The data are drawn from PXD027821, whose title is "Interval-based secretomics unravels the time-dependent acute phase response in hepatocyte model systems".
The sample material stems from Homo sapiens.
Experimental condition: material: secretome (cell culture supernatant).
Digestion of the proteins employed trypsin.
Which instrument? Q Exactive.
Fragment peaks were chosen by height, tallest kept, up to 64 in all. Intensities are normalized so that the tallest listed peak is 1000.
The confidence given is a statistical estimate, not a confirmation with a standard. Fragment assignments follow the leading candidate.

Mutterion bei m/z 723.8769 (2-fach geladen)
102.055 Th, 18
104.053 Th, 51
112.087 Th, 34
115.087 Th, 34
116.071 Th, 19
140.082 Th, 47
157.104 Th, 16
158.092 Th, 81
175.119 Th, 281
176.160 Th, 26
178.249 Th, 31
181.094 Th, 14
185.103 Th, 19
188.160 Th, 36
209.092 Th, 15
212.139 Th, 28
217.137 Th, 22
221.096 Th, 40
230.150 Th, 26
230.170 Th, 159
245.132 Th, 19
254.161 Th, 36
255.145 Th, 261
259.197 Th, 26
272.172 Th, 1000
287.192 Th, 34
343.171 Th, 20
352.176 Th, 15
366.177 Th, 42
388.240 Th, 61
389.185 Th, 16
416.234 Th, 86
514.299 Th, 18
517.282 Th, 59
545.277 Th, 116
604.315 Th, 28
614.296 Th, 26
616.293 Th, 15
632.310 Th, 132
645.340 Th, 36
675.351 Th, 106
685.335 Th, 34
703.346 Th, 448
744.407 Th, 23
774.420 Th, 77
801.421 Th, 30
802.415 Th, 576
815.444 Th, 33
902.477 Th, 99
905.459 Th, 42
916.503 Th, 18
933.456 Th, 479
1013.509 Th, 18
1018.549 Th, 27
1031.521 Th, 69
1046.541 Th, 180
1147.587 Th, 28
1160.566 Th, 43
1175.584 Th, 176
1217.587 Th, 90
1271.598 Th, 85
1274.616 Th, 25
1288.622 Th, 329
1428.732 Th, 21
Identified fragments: y1 +R (175.12), y2 +P (272.17), y4 +LE (514.30), y5 +M (645.34), y6 +V (744.41), y7 +A (815.44), y8 +S (902.48), y9 +E (1031.52), y10 +E (1160.57), b1 +[TMT6plex]-G (287.19), b2 +E (416.23), b3 +E (545.28), b4 +S (632.31), b5 +A (703.35), b6 +V (802.42), b7 +M (933.46), b8 +L (1046.54), b9 +E (1175.58), y1-NH3 (158.09), y2-H2O (254.16), y2-NH3 (255.15), y9-H2O (1013.51), b4-H2O (614.30), b5-H2O (685.34), a1 (259.20), a2 (388.24), a3 (517.28), a4 (604.32), a5 (675.35), a6 (774.42), a7 (905.46), a8 (1018.55), a9 (1147.59), internal ML-CO (217.14), internal ML (245.13), internal SAVM (389.19), E immonium (102.06), M immonium (104.05), R-NH3 immonium (112.09), tag ion (230.17)
Candidate: [TMT6plex]-GEESAVMLEPR, probability 99%
Molecular formula: C58[13C]4H104N15[15N]O21S
Calculated monoisotopic mass: 1445.7387 Da
Precursor error: +0.4 ppm
Explained intensity: 83%
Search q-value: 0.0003
Protein: Carboxypeptidase Q (CPQ, Q9Y646)
Protein positions: 116-126
Protein's organism: Homo sapiens
Precursor neutral mass: 1445.739 Da
Residues whose order the peaks leave open: none